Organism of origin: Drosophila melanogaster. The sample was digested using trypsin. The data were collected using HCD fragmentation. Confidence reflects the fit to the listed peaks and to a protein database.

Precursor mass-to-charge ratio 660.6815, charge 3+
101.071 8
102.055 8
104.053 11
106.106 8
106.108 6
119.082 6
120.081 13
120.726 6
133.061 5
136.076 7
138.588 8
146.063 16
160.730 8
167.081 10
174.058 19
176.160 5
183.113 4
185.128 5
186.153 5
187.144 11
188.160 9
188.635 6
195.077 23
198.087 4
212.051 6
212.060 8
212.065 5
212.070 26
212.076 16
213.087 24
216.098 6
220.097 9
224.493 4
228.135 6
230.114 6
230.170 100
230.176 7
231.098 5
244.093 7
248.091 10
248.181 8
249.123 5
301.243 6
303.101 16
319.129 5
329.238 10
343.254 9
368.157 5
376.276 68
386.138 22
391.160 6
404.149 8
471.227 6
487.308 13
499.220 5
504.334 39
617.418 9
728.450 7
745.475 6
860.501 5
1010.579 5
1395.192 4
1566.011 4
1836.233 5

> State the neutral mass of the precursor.
With 1.00728 as the proton mass, (m/z − 1.00728) × 3 = 1979.023 Da.

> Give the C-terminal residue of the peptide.
Lysine, written K.

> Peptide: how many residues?
Residue count: 14.

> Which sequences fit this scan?
[Acetyl]-METILNTQFDQLQK[TMT6plex]
Reliability: very strong
Alternative assignments: none in contention

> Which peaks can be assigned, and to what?
ion	m/z
y1	376.276
y2	504.334
y3	617.418
y4	745.475
y5	860.501
b1	174.058
b2	303.101
b3	404.149
y2-NH3	487.308
y4-NH3	728.450
b3-H2O	386.138
b4-H2O	499.220
a1	146.063
internal QFD	391.160
immonium Q	101.071
immonium E	102.055
immonium M	104.053
immonium F	120.081
whole tag	230.170

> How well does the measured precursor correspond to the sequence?
-0.5 ppm, based on a calculated m/z of 660.6818.